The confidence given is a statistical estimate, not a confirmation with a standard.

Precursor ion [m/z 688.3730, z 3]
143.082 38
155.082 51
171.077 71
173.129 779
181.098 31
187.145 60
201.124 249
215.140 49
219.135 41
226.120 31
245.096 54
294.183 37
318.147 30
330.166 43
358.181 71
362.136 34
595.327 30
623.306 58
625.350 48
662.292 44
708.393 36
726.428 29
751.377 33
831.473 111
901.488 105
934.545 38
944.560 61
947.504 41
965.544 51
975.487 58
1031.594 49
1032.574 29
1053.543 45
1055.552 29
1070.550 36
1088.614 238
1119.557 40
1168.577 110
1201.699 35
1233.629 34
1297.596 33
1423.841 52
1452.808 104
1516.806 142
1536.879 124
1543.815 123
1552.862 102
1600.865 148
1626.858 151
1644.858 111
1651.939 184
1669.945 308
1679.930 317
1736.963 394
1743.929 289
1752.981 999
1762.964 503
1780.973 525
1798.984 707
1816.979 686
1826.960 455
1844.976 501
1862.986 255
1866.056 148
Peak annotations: {"y2": 219.135, "y7": 831.473, "y8": 944.560, "y9": 1031.594, "y10": 1088.614, "y11": 1201.699, "y16": 1862.986, "b2": 201.124, "b3": 330.166, "b10": 1119.557, "b13": 1516.806, "b15": 1743.929, "b16": 1844.976, "y15-CH4SO": 1669.945, "y16-CH4SO": 1798.984, "b10-CH4SO": 1055.552, "b13-CH4SO": 1452.808, "b15-CH4SO": 1679.930, "b16-CH4SO": 1780.973, "b16-H2O": 1826.960, "a2": 173.129, "a16": 1816.979}
Top candidate: SLETM(ox)RQLGSLQRLNTLS
Assignment confidence: near certain, 99%
Modified residues: oxidation on M5; Elemental formula: C85H151N27O30S; Calculated monoisotopic mass: 2062.0841 Da; Bond coverage: 10 of 17; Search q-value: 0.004; Protein match: Ameloblastin (AMBN, Q9NP70); Location: 43-60; Organism: Homo sapiens; Precursor neutral mass: 2062.097 Da

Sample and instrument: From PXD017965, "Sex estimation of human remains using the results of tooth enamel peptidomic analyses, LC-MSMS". Sampled organism(s): Homo sapiens. There was no protease digestion in this experiment. Spectra were acquired on Q Exactive.